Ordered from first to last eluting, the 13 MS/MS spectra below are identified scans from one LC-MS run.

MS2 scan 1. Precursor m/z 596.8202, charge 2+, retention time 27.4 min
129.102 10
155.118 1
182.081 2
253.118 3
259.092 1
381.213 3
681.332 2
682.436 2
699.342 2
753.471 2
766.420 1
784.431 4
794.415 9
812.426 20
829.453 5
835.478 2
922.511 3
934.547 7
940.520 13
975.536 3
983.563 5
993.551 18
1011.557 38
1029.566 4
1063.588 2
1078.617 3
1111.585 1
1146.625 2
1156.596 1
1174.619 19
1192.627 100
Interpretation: EEVRQGLKAY
Certainty: 0.99
Other contenders: none found
Bonds covered: 7 of 9
Taxon: Homo sapiens
Identified fragments: 182.081 [y1]; 253.118 [y2]; 259.092 [b2]; 381.213 [y3]; 681.332 [b6-H2O]; 699.342 [b6]; 784.431 [a7]; 794.415 [b7-H2O]; 812.426 [b7]; 835.478 [y7]; 922.511 [b8-H2O]; 934.547 [y8]; 940.520 [b8]; 983.563 [a9]; 993.551 [b9-H2O]; 1011.557 [b9]; 1063.588 [y9]; 1192.627 [prec]

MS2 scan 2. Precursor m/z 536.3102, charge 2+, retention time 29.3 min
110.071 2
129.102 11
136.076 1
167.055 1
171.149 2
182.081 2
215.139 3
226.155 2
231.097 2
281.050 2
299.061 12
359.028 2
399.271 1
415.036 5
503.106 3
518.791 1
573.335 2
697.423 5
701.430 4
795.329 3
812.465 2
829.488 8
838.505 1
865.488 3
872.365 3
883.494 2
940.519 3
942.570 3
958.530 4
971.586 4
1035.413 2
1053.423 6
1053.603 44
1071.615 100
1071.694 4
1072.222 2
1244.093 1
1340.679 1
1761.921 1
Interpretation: ELQKRVEGL
Certainty: 0.90
Other contenders: none found
Bonds covered: 6 of 8
Taxon: Homo sapiens
Identified fragments: 215.139 [a2]; 573.335 [y5]; 701.430 [y6]; 812.465 [y7-NH3]; 829.488 [y7]; 865.488 [b7-H2O]; 883.494 [b7]; 940.519 [b8]; 942.570 [y8]; 1071.615 [prec]

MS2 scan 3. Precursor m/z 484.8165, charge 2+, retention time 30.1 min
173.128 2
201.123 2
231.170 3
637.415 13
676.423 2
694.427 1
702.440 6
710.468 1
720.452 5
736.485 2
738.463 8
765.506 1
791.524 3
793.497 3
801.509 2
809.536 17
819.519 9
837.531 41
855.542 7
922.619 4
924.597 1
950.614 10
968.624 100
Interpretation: (-17.03)-QKRLKTVL
Certainty: 0.90
Other contenders: none found
Bonds covered: 3 of 7
Taxon: Homo sapiens
Identified fragments: 231.170 [y2]; 637.415 [b5]; 710.468 [a6]; 720.452 [b6-H2O]; 738.463 [b6]; 809.536 [a7]; 819.519 [b7-H2O]; 837.531 [b7]; 968.624 [prec]

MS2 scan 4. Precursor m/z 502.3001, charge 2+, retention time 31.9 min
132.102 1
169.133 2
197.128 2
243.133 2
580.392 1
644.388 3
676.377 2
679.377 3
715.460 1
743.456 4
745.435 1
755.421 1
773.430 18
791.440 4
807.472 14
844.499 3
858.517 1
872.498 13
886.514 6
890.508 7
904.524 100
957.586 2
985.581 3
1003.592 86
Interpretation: VPKRVYEL
Certainty: 0.99
Other contenders: none found
Bonds covered: 6 of 7
Taxon: Homo sapiens
Identified fragments: 132.102 [y1]; 169.133 [a2]; 197.128 [b2]; 243.133 [y2-H2O]; 580.392 [b5]; 644.388 [PKRVY internal]; 679.377 [y5]; 715.460 [a6]; 743.456 [b6]; 773.430 [PKRVYE internal]; 807.472 [y6]; 844.499 [a7]; 872.498 [b7]; 886.514 [y7-H2O]; 904.524 [y7]; 1003.592 [prec]

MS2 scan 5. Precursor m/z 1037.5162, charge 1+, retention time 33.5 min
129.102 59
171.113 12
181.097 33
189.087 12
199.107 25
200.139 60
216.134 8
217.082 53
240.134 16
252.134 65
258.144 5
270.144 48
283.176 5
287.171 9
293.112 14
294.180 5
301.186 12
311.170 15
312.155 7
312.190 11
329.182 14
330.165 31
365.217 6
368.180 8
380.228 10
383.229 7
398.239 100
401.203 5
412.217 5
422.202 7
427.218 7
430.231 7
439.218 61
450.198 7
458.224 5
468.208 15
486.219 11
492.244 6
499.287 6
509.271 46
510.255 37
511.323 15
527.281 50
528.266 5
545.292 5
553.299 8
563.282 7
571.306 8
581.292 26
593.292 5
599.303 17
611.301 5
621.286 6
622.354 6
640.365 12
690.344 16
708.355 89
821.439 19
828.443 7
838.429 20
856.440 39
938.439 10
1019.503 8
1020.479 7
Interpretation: SELPTAKEY
Certainty: 0.99
Other contenders: none found
Bonds covered: 6 of 8
Taxon: Homo sapiens
Identified fragments: 189.087 [a2]; 217.082 [b2]; 252.134 [PTA-H2O internal]; 270.144 [PTA internal]; 283.176 [TAK-H2O internal]; 293.112 [y2-H2O]; 294.180 [LPT-H2O internal]; 301.186 [TAK internal]; 311.170 [AKE-H2O internal]; 312.190 [LPT internal]; 329.182 [AKE internal]; 330.165 [b3]; 383.229 [LPTA internal]; 398.239 [PTAK internal]; 427.218 [b4]; 430.231 [TAKE internal]; 439.218 [y3]; 492.244 [y4-H2O]; 510.255 [y4]; 527.281 [PTAKE internal]; 528.266 [b5]; 571.306 [a6]; 581.292 [b6-H2O]; 593.292 [y5-H2O]; 599.303 [b6]; 611.301 [y5]; 690.344 [y6-H2O]; 708.355 [y6]; 821.439 [y7]; 828.443 [a8]; 838.429 [b8-H2O]; 856.440 [b8]; 1019.503 [prec-H2O]; 1020.479 [prec-NH3]

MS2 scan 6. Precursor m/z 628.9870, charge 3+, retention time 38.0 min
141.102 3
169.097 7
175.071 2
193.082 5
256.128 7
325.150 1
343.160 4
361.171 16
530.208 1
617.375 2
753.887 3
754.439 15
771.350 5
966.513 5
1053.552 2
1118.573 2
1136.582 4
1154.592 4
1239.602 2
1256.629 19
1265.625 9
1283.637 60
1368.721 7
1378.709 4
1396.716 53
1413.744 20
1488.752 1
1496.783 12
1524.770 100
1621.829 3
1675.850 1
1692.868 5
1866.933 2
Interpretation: LARLYHPDSTELQPASS
Certainty: 0.99
Other contenders: none found
Bonds covered: 10 of 16
Taxon: Homo sapiens
Identified fragments: 141.102 [PA-CO internal]; 169.097 [PA internal]; 175.071 [y2-H2O]; 193.082 [y2]; 256.128 [PAS internal]; 343.160 [y4-H2O]; 361.171 [y4]; 530.208 [PDSTE internal]; 617.375 [b5]; 753.887 [b13-H2O^2]; 754.439 [b6]; 966.513 [b8]; 1053.552 [b9]; 1136.582 [b10-H2O]; 1154.592 [b10]; 1265.625 [b11-H2O]; 1283.637 [b11]; 1368.721 [a12]; 1378.709 [b12-H2O]; 1396.716 [b12]; 1496.783 [a13]; 1524.770 [b13]; 1621.829 [b14]; 1675.850 [b15-NH3]; 1692.868 [b15]

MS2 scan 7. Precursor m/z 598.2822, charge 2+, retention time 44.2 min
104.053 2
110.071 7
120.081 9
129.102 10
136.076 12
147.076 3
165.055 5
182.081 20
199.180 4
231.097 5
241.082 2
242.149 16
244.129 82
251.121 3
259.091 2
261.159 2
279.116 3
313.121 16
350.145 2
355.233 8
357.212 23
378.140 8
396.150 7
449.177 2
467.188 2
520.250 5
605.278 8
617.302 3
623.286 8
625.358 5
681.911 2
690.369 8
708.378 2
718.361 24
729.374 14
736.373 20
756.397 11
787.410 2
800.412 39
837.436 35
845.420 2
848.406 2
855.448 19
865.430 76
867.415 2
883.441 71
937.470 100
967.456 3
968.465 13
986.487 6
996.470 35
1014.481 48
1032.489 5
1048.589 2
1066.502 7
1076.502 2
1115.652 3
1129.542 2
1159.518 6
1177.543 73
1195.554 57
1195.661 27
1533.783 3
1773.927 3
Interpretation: EEHARLFMY
Certainty: 0.99
Other contenders: none found
Bonds covered: 8 of 8
Taxon: Homo sapiens
Identified fragments: 104.053 [immonium M]; 110.071 [immonium H]; 120.081 [immonium F]; 136.076 [immonium Y]; 182.081 [y1]; 231.097 [a2]; 241.082 [b2-H2O]; 251.121 [FM-CO internal]; 259.091 [b2]; 261.159 [LF internal]; 279.116 [FM internal]; 313.121 [y2]; 378.140 [b3-H2O]; 396.150 [b3]; 449.177 [b4-H2O]; 467.188 [b4]; 605.278 [b5-H2O]; 623.286 [b5]; 708.378 [a6]; 718.361 [b6-H2O]; 729.374 [y5]; 736.373 [b6]; 800.412 [y6]; 855.448 [a7]; 865.430 [b7-H2O]; 883.441 [b7]; 937.470 [y7]; 986.487 [a8]; 996.470 [b8-H2O]; 1014.481 [b8]; 1066.502 [y8]; 1195.554 [prec]

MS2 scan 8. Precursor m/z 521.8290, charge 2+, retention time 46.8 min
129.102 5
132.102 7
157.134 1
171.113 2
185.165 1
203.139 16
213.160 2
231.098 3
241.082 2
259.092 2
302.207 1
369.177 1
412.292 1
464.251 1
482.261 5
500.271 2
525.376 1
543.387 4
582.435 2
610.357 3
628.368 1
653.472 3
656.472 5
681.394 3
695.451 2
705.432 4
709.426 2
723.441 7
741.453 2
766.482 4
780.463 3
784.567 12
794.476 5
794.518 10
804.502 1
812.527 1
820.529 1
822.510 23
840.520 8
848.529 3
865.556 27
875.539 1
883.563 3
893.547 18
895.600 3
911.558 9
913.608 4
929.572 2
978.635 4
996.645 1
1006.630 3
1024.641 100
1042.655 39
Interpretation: EEKLKLVAL
Certainty: 0.99
Other contenders: none found
Bonds covered: 8 of 8
Taxon: Homo sapiens
Identified fragments: 132.102 [y1]; 203.139 [y2]; 231.098 [a2]; 241.082 [b2-H2O]; 259.092 [b2]; 302.207 [y3]; 369.177 [b3-H2O]; 412.292 [KLVA internal]; 482.261 [b4-H2O]; 500.271 [b4]; 543.387 [y5]; 610.357 [b5-H2O]; 628.368 [b5]; 656.472 [y6]; 723.441 [b6-H2O]; 741.453 [b6]; 784.567 [y7]; 812.527 [a7]; 822.510 [b7-H2O]; 840.520 [b7]; 883.563 [a8]; 893.547 [b8-H2O]; 895.600 [y8-H2O]; 911.558 [b8]; 913.608 [y8]; 1042.655 [prec]

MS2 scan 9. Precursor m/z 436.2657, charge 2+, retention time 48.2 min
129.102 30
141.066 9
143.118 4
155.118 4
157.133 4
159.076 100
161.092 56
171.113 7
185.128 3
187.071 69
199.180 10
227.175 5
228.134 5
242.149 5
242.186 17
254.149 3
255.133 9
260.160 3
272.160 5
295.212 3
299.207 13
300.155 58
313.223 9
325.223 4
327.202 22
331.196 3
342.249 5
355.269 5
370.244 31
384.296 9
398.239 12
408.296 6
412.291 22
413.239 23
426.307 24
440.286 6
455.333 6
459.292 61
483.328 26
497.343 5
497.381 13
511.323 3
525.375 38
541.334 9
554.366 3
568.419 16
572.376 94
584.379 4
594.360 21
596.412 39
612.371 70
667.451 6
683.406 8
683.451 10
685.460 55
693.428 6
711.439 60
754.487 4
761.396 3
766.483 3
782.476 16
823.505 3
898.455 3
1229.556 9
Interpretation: DALLKAVAA
Certainty: 0.99
Other contenders: none found
Bonds covered: 7 of 8
Taxon: Homo sapiens
Identified fragments: 143.118 [AV-CO internal]; 157.133 [AL-CO internal]; 159.076 [a2]; 161.092 [y2]; 171.113 [AV internal]; 185.128 [AL internal]; 187.071 [b2]; 199.180 [LL-CO internal]; 227.175 [LL internal]; 242.149 [y3-H2O]; 242.186 [LK internal]; 260.160 [y3]; 272.160 [a3]; 299.207 [KAV internal]; 300.155 [b3]; 313.223 [LKA internal]; 331.196 [y4]; 355.269 [LLK internal]; 370.244 [KAVA internal]; 412.291 [LKAV internal]; 413.239 [b4]; 426.307 [ALLK internal]; 459.292 [y5]; 541.334 [b5]; 572.376 [y6]; 584.379 [a6]; 594.360 [b6-H2O]; 612.371 [b6]; 685.460 [y7]; 693.428 [b7-H2O]; 711.439 [b7]; 782.476 [b8]

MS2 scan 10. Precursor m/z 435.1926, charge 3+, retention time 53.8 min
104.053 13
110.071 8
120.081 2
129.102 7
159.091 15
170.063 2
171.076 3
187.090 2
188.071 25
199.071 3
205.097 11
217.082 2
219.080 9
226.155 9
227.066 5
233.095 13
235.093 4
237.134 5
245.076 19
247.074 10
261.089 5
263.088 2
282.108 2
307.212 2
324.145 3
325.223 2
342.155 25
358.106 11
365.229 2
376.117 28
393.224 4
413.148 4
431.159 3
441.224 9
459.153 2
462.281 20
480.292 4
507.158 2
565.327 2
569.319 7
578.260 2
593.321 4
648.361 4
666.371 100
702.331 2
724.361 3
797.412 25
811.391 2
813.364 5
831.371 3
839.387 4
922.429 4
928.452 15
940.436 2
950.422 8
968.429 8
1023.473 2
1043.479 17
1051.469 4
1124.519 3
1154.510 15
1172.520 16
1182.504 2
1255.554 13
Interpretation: MEDMMPKVHW
Certainty: 0.99
Other contenders: none found
Bonds covered: 9 of 9
Identified fragments: 104.053 [immonium M]; 110.071 [immonium H]; 159.091 [immonium W]; 205.097 [y1]; 217.082 [ED-CO internal]; 219.080 [DM-CO internal]; 226.155 [PK internal]; 227.066 [ED-H2O internal]; 233.095 [a2]; 235.093 [MM-CO internal]; 237.134 [VH internal]; 245.076 [ED internal]; 247.074 [DM internal]; 261.089 [b2]; 263.088 [MM internal]; 324.145 [y2-H2O]; 325.223 [PKV internal]; 342.155 [y2]; 358.106 [b3-H2O]; 365.229 [KVH internal]; 376.117 [b3]; 441.224 [y3]; 462.281 [PKVH internal]; 507.158 [b4]; 569.319 [y4]; 666.371 [y5]; 797.412 [y6]; 928.452 [y7]; 1043.479 [y8]; 1154.510 [y9-H2O]; 1172.520 [y9]

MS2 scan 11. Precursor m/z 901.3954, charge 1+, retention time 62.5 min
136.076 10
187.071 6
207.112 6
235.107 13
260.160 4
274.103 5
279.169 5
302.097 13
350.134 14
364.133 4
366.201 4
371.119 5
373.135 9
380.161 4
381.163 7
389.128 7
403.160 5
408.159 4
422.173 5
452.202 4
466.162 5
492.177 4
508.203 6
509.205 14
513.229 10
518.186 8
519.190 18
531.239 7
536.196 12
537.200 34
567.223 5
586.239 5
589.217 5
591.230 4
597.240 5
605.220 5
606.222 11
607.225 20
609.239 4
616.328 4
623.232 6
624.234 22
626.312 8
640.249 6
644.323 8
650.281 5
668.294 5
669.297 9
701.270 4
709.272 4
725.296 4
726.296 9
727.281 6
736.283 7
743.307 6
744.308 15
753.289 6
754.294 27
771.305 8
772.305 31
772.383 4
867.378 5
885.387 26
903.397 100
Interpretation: YADGESFL
Certainty: 0.90
Other contenders: none found
Bonds covered: 4 of 7
Taxon: Homo sapiens
Identified fragments: 136.076 [immonium Y]; 207.112 [a2]; 235.107 [b2]; 279.169 [y2]; 350.134 [b3]; 366.201 [y3]; 508.203 [a5]; 518.186 [b5-H2O]; 536.196 [b5]; 605.220 [b6-H2O]; 623.232 [b6]

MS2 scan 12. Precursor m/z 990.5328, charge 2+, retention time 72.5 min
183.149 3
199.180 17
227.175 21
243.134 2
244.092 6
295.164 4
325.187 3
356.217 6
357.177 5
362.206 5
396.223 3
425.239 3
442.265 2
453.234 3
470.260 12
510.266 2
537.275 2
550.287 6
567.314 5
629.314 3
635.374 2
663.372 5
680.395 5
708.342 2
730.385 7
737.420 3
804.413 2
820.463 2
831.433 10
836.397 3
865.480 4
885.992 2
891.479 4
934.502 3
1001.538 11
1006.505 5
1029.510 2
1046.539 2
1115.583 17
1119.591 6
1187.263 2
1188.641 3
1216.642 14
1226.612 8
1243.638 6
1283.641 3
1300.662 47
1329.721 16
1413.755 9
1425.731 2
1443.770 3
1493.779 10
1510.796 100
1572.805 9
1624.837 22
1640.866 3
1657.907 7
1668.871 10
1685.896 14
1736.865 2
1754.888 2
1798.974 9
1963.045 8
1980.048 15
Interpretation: LLENPLGQNGLTHQGLLY
Certainty: 0.99
Other contenders: none found
Bonds covered: 13 of 17
Taxon: Homo sapiens
Identified fragments: 199.180 [a2]; 227.175 [b2]; 243.134 [LE internal]; 244.092 [EN internal]; 295.164 [y2]; 325.187 [NPL internal]; 356.217 [b3]; 357.177 [LEN internal]; 396.223 [PLGQ internal]; 442.265 [a4]; 453.234 [b4-NH3]; 470.260 [b4]; 510.266 [PLGQN internal]; 550.287 [b5-NH3]; 567.314 [b5]; 663.372 [b6-NH3]; 680.395 [b6]; 730.385 [y6]; 737.420 [b7]; 804.413 [y15-NH3^2]; 831.433 [y7]; 865.480 [b8]; 891.479 [b17-NH3^2]; 1001.538 [y9]; 1115.583 [y10]; 1226.612 [y11-NH3]; 1243.638 [y11]; 1283.641 [y12-NH3]; 1300.662 [y12]; 1413.755 [y13]; 1493.779 [y14-NH3]; 1510.796 [y14]; 1572.805 [b15]; 1624.837 [y15]; 1657.907 [a16]; 1668.871 [b16-NH3]; 1685.896 [b16]; 1736.865 [y16-NH3]; 1798.974 [b17]; 1980.048 [prec]

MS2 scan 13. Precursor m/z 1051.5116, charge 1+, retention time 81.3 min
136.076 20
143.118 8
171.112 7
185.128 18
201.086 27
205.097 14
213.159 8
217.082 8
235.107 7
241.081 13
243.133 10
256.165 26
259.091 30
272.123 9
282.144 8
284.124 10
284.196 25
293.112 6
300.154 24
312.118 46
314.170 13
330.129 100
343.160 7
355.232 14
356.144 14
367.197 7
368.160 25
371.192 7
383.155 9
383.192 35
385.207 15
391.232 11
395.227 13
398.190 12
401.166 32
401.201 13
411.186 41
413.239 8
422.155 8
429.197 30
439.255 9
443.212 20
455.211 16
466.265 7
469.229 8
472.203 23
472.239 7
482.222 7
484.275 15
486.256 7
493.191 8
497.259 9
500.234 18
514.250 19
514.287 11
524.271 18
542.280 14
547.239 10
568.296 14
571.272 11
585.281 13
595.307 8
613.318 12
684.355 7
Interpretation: EEAVLAAYW
Certainty: 0.99
Other contenders: none found
Bonds covered: 7 of 8
Taxon: Homo sapiens
Identified fragments: 136.076 [immonium Y]; 205.097 [y1]; 256.165 [LAA internal]; 259.091 [b2]; 282.144 [EAV-H2O internal]; 284.196 [AVL internal]; 300.154 [EAV internal]; 330.129 [b3]; 355.232 [AVLA internal]; 368.160 [y2]; 401.201 [a4]; 411.186 [b4-H2O]; 413.239 [EAVL internal]; 429.197 [b4]; 514.287 [a5]; 524.271 [b5-H2O]; 542.280 [b5]; 595.307 [b6-H2O]; 613.318 [b6]; 684.355 [b7]

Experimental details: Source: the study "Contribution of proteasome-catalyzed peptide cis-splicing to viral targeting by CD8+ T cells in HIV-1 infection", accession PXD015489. The sample is from Homo sapiens. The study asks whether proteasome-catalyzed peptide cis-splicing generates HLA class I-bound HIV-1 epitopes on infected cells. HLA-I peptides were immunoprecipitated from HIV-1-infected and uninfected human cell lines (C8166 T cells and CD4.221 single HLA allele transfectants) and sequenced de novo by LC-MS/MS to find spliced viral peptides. Experimental condition: strain: C8166; material: T cell line cells; treatment: uninfected; extract: HLA class I-bound peptides (W6/32 immunoprecipitation). Protease digestion: not performed. Acquisition was done on Orbitrap Fusion Lumos.